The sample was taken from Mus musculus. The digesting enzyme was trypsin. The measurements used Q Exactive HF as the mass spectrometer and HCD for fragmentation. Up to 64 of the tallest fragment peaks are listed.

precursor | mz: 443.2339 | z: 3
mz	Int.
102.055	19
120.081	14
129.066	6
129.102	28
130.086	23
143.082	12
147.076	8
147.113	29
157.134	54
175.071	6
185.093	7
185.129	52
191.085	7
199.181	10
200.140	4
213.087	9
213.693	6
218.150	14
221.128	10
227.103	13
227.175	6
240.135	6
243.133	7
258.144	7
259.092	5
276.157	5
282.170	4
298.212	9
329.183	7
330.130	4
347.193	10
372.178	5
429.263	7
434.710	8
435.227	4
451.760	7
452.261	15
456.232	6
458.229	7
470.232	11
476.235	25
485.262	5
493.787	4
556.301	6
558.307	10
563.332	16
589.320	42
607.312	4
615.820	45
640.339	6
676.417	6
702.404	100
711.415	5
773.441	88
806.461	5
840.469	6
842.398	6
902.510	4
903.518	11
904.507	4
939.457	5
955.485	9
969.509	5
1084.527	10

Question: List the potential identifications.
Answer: PDEELRQALEK
Estimated confidence: 99%

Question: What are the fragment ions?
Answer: 615.820 = y10++, 147.113 = y1, 129.102 = y1-H2O, 130.086 = y1-NH3, 102.055 = E immonium, 470.232 = b8++, 558.307 = y9++, 213.087 = b2, 434.710 = b7++, 258.144 = y2-H2O, 429.263 = y7++, 185.093 = a2, 276.157 = y2, 939.457 = b8, 372.178 = EEL internal, 493.787 = y8++, 607.312 = y10-NH3++

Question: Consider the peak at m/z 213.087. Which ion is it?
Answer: m/z 213.087 represents b2, namely the first 2 residues (PD), charge 1+.

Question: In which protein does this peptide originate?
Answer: Endophilin-A2 (Sh3gl1, Q62419), residues 179 to 189 (shared; other genes: 1).

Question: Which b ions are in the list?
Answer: b2, b7 and b8.